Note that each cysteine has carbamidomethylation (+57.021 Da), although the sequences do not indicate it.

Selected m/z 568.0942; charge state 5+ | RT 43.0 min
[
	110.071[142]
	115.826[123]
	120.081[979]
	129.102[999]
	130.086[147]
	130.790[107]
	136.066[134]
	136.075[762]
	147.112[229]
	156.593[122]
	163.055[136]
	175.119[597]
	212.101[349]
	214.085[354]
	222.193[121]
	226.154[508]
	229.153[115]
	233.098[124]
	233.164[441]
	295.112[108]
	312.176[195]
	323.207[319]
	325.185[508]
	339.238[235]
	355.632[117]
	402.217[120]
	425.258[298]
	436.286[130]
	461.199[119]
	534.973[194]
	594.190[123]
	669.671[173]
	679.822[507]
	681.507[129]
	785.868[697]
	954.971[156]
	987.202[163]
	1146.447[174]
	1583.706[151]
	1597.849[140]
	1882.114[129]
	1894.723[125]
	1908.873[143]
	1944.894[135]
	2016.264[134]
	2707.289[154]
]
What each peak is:
y1 175.119
y2 312.176
y2++ 156.593
y3 425.258
y11++ 679.822
y13++ 785.868
y16++ 954.971
a2 233.164
int(PPK) 323.207
int(PNL) 325.185
int(PKI) 339.238
int(PPKI) 436.286
H immonium 110.071
F immonium 120.081
Best candidate: LFM(+15.99)PNLVPPKIPDGERVDFDDIHR (0.90)
Formula: C128H198N34O37S
Calculated monoisotopic mass: 2835.4378 Da
Intensity explained: 44%
Cleavages seen: 6 of 23
Protein match: Troponin T, cardiac muscle (Tnnt2, P50752)
Residues: 82-105
Observed mass: 2835.435 Da
Stretches of unproven order: L1-P8, P9-I11, P12-D13, G14-D21

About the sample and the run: Sample: Mus musculus. Protease used: trypsin. Setup: Q Exactive HF, HCD.